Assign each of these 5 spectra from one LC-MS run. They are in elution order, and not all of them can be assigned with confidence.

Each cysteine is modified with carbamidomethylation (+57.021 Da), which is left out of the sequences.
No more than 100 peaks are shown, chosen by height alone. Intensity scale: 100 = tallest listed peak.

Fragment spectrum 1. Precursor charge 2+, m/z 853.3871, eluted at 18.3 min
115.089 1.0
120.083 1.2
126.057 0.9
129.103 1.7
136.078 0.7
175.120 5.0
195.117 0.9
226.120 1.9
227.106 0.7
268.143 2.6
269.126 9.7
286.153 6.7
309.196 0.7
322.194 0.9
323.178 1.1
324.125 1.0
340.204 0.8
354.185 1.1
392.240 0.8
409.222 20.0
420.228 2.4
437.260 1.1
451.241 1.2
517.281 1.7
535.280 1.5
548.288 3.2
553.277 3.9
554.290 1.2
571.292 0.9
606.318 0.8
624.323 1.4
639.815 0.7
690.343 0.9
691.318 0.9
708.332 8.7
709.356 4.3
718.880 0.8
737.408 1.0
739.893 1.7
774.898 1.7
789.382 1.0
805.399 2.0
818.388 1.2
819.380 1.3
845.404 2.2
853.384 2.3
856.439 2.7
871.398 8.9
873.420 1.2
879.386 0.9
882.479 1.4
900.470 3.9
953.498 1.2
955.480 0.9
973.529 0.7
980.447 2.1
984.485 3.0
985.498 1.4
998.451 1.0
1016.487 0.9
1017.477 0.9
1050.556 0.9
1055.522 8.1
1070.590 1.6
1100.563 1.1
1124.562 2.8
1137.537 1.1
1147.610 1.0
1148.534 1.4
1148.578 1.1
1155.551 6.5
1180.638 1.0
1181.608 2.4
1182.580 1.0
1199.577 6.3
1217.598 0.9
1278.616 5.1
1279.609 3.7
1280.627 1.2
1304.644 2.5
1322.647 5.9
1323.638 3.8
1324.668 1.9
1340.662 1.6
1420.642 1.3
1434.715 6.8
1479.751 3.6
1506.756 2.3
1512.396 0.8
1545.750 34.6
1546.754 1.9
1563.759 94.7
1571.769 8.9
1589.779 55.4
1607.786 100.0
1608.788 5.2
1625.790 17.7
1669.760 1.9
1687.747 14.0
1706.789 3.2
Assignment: ERPTS[Phospho]AIYPSDSFR (0.85) / ERPT[Phospho]SAIYPSDSFR (0.10)
The site of the modification is ambiguous.
Molecular formula: C71H109N20O27P; Precursor mass error: +5.1 ppm; Explained intensity: 17%; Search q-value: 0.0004; Taxon: Mus musculus
Annotated peaks, taking the likeliest candidate:
Imm-F 120.083
Imm-Y 136.078
y1 175.120
b2-H2O 268.143
b2-NH3 269.126
b2 286.153
y3 409.222
b5-H3PO4 553.277
y6 708.332
p++ 853.384
y7 871.398
b8-H3PO4 900.470
y8 984.485
y9 1055.522
b11-H3PO4 1199.577
y12-H3PO4 1322.647

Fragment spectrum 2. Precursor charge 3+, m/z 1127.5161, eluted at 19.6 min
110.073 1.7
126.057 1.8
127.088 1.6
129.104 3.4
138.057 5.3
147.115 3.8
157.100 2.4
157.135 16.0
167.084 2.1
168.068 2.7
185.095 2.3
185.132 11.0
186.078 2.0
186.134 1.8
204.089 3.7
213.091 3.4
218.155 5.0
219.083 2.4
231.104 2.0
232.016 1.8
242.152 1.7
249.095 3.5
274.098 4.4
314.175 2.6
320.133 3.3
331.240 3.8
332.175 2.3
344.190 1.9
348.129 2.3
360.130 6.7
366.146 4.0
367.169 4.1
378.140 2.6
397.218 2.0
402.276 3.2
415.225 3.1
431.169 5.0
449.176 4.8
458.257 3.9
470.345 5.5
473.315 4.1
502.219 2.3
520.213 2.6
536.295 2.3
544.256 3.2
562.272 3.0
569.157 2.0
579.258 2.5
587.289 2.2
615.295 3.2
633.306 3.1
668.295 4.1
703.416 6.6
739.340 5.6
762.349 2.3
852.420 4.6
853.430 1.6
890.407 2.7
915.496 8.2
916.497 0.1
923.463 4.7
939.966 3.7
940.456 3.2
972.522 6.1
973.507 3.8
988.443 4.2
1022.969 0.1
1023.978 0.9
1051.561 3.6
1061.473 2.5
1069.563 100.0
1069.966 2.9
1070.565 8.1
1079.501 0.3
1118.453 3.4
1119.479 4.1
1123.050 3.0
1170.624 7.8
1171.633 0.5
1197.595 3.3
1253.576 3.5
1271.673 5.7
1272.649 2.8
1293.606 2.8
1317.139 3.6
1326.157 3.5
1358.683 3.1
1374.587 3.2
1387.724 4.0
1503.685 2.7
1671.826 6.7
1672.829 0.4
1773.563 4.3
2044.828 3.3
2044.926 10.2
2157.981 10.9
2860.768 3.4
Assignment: ALETM[Oxidation]AEQTTDVVHS[Phospho]PSTDTTPGPDTEAALAK (0.85)
Molecular formula: C137H223N36O59PS; Precursor mass error: +7.4 ppm; Explained intensity: 59%; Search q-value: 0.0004; Taxon: Mus musculus
Annotated peaks:
Imm-H 110.073
y1-H2O 129.104
y1 147.115
a2 157.135
b2 185.132
b2 13C 186.134
y2 218.155
b3 314.175
internal TM[Oxidation]A 320.133
y3 331.240
internal LET 344.190
internal M[Oxidation]AE 348.129
internal ETM[Oxidation]-H2O 360.130
internal PGPD 367.169
internal ETM[Oxidation] 378.140
b4-H2O 397.218
y4 402.276
b4 415.225
internal ETM[Oxidation]A 449.176
y9++ 458.257
y5 473.315
internal PSTDT 502.219
b5-H2O 544.256
b5 562.272
b6-H2O 615.295
b6 633.306
y7 703.416
b7 762.349
b8 890.407
y9 915.496
y9 13C 916.497
y10 972.522
y19++ 988.443
y11-H2O 1051.561
y11 1069.563
y11 13C 1070.565
y12 1170.624
y12 13C 1171.633
y13 1271.673
y17 1671.826
y17 13C 1672.829

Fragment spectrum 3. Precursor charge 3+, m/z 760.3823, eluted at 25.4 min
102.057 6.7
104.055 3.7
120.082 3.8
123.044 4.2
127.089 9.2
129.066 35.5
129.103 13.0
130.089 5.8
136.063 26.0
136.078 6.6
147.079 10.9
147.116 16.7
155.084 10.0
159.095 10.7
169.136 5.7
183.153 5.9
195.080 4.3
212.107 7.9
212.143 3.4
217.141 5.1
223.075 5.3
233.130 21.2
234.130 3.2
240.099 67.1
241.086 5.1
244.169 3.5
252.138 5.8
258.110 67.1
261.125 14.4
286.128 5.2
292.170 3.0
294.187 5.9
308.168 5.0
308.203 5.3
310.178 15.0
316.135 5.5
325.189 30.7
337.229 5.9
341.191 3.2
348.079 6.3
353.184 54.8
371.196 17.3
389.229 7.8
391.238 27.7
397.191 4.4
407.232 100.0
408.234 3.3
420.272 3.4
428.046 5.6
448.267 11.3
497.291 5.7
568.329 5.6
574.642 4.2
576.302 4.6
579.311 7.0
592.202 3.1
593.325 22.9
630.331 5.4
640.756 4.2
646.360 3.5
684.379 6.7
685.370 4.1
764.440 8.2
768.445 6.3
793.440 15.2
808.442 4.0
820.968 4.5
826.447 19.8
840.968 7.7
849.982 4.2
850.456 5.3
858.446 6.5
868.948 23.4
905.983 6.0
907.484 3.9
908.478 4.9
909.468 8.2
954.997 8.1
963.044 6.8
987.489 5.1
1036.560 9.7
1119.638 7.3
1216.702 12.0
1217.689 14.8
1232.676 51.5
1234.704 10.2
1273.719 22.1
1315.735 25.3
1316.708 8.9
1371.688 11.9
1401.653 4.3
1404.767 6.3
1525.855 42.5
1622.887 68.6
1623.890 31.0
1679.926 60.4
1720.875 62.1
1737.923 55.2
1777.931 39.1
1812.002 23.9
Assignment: EQIMGPPIT[Phospho]PVKDSLWPYK (0.99)
Molecular formula: C103H160N23O31PS; Precursor mass error: +6.2 ppm; Explained intensity: 56%; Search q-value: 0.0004; Taxon: Mus musculus
Annotated peaks:
a1 102.057
Imm-M 104.055
internal GP-CO 127.089
y1-H2O 129.103
y1-NH3 130.089
Imm-Y 136.078
y2-NH3++ 147.079
y1 147.116
internal GP 155.084
Imm-W 159.095
internal PY-CO 233.130
b2-H2O 240.099
b2-NH3 241.086
internal GPP 252.138
b2 258.110
internal PY 261.125
y2-H2O 292.170
y2 310.178
b3-H2O 353.184
b3 371.196
y3 407.232
y3 13C 408.234
y6 793.440
y16-H3PO4++ 905.983
y8 1036.560
y10 1232.676
b12-H3PO4 1273.719
b12 1371.688
y13-H3PO4 1525.855
y14-H3PO4 1622.887
y14-H3PO4 13C 1623.890
y15-H3PO4 1679.926
y14 1720.875

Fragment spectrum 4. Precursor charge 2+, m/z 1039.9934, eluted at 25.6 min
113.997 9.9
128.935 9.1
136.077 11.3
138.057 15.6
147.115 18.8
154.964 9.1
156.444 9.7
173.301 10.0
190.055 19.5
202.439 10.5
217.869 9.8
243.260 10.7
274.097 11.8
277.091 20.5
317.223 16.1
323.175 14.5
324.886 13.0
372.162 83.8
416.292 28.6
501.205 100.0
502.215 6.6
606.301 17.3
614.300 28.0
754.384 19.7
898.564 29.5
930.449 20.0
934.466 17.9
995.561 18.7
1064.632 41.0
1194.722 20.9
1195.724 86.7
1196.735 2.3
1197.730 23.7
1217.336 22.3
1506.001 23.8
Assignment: [Gln->pyro-Glu]-QLM[Oxidation]ELDTSPS[Phospho]PSAQVVGLK (0.65) / [Gln->pyro-Glu]-QLM[Oxidation]ELDTSPSPS[Phospho]AQVVGLK (0.25)
The site of the modification is ambiguous.
Annotated peaks, taking the likeliest candidate:
y1 147.115
y3 317.223
b3 372.162
y4 416.292
b4 501.205
b5 614.300
y9 898.564
y11-H3PO4 1064.632

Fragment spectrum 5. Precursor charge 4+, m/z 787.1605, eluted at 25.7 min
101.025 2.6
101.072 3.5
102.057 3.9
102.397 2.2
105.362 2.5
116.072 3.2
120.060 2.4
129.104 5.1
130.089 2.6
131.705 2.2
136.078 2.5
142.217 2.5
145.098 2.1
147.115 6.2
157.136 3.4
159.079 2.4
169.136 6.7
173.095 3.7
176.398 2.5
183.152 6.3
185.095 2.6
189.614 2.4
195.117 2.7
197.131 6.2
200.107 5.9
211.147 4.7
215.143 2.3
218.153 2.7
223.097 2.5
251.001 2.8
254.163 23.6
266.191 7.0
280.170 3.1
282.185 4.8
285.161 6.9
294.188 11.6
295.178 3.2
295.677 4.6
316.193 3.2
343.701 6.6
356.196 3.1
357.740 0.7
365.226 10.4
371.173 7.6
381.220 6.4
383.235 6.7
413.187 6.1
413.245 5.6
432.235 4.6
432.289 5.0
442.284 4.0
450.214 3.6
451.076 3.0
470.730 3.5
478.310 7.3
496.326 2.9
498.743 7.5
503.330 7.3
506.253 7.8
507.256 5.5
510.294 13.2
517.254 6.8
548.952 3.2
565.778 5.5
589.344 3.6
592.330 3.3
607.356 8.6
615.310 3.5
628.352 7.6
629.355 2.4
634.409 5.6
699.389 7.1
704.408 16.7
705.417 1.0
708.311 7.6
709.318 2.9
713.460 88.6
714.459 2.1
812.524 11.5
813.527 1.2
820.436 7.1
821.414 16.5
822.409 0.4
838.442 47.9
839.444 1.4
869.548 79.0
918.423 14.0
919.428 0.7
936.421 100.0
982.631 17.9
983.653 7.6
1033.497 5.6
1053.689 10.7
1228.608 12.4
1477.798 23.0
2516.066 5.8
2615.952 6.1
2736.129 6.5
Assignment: RPS[Phospho]SSILDPPVSSGTASSSAQALGVPLATIAK (0.35) / RPSS[Phospho]SILDPPVSSGTASSSAQALGVPLATIAK (0.35) / RPSSS[Phospho]ILDPPVSSGTASSSAQALGVPLATIAK (0.20)
The site of the modification is ambiguous.
Annotated peaks, taking the likeliest candidate:
Imm-Q 101.072
y1-H2O 129.104
y1-NH3 130.089
y1 147.115
internal GT 159.079
internal PV-CO 169.136
internal PL-CO 183.152
internal PV 197.131
internal PL 211.147
y2 218.153
b2 254.163
internal PLA 282.185
y4 432.289
y5 503.330
b10++ 565.778
b11++ 615.310
b6 708.311
b6 13C 709.318
y7 713.460
y7 13C 714.459
y8 812.524
y8 13C 813.527
b8-H3PO4 838.442
b8-H3PO4 13C 839.444
y9 869.548
b8-H2O 918.423
b8-H2O 13C 919.428
b8 936.421
y10 982.631
b22-H3PO4++ 1033.497
y11 1053.689

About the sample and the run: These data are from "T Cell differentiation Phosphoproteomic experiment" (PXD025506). Biological source: Mus musculus. Proteolytic enzyme: trypsin. The instrument used was Q Exactive HF.